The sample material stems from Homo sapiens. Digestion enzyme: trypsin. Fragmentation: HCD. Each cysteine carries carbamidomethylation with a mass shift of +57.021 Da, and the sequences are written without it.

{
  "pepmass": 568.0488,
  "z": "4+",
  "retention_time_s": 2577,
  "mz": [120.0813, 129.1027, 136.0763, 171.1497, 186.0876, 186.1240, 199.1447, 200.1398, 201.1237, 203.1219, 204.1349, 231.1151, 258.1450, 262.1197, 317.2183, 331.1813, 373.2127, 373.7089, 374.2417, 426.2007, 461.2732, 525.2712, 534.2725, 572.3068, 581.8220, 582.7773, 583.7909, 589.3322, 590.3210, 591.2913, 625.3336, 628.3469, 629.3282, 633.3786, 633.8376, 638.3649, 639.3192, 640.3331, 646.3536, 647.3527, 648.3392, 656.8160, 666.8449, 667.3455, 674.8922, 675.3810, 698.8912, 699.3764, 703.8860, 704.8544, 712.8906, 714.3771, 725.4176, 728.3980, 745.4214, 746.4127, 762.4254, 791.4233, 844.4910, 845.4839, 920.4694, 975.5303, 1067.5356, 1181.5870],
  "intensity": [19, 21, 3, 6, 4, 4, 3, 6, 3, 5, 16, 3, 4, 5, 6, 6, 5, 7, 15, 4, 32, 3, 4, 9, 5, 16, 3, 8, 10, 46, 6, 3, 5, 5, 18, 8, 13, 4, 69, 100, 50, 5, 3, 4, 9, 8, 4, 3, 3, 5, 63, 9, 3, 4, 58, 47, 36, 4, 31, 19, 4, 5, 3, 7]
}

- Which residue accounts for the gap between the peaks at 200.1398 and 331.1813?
  The interval measures 131.0415 and matches methionine (M), residue mass 131.0405.

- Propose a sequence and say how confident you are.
  - KAMKQGFEFNIMVVGQSGLGK: strong

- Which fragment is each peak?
  immonium F 120.08
y1-18 129.10
int VV-28 171.15
int QG 186.09
y2-18 186.12
int VV 199.14
b2 200.14
int MV-28 203.12
y2 204.13
int MV 231.12
int SGL 258.15
int FN 262.12
y3 317.22
b3 331.18
y8^2 373.21
y4 374.24
y5 461.27
b9-18^2 525.27
b9^2 534.27
y6-17 572.31
b10-17^2 582.78
y6 589.33
b10^2 591.29
y7-18 628.35
y7-17 629.33
b11-17^2 639.32
y7 646.35
y8-17 728.40
y8 745.42
b7 791.42
y9 844.49
b8 920.47
y10 975.53
b9 1067.54
b10 1181.59

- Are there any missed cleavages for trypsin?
  Missed sites: 2, after K1 and K4.

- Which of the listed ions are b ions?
  b2, b3, b7, b8, b9 and b10.

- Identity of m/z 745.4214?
  The signal at m/z 745.4214 is annotated y8: the last 8 residues (VGQSGLGK), charge 1+.